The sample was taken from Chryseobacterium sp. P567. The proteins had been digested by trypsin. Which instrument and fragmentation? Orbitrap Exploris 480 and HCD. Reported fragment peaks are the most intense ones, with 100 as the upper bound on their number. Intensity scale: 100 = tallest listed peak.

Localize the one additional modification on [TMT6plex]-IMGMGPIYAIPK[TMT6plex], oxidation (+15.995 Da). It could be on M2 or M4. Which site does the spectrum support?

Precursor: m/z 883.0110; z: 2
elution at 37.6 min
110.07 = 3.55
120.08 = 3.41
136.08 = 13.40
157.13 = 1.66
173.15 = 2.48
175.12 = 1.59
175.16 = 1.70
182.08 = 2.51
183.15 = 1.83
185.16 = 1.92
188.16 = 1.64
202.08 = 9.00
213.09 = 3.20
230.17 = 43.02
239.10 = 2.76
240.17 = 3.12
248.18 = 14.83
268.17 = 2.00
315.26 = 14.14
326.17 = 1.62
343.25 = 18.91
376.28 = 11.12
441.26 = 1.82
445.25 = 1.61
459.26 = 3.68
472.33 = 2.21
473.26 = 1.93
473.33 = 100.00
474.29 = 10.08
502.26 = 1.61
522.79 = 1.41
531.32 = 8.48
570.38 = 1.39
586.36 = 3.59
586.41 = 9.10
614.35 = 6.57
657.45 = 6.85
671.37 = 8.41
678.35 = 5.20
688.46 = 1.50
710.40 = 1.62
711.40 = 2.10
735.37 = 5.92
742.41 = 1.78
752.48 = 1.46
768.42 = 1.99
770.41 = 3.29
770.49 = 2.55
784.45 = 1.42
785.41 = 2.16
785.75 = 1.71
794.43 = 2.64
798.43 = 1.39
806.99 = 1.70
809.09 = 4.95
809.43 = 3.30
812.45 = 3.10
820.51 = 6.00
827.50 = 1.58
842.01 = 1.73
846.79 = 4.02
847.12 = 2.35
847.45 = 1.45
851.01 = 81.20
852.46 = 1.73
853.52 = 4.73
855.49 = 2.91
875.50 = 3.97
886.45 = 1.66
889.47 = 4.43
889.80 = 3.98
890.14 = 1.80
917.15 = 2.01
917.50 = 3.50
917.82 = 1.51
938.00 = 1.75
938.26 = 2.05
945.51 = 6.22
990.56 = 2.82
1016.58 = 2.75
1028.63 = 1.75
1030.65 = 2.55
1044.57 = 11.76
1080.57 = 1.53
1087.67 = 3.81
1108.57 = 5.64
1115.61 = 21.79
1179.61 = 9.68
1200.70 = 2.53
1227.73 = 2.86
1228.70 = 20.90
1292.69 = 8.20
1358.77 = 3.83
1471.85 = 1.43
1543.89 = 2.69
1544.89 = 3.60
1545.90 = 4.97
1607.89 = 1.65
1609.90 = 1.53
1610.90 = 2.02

It is on M4, making the peptide [TMT6plex]-IMGM[Oxidation]GPIYAIPK[TMT6plex]. Ion evidence (b2+ at 474.29 and b3+ at 531.32) fits M4, not M2.

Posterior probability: 0.99
Fragment ions:
y1+ 376.28
y2+ 473.33
y3+ 586.41
y4+ 657.45
y5+ 820.51
y7+ 1030.65
y8+ 1087.67
b1+ 343.25
b2+ 474.29
b3+ 531.32
b4+ 678.35
b5+ 735.37
b7+ 945.51
b8+ 1108.57
b9+ 1179.61
b10+ 1292.69
y10-CH4SO+ 1227.73
y11-CH4SO+ 1358.77
b4-CH4SO+ 614.35
b5-CH4SO+ 671.37
b6-CH4SO+ 768.42
b8-CH4SO+ 1044.57
b9-CH4SO+ 1115.61
b10-CH4SO+ 1228.70
a1+ 315.26
p-CH4SO++ 851.01
int GPI 268.17
int PIYA 445.25
imm. Y 136.08
cleaved tag 230.17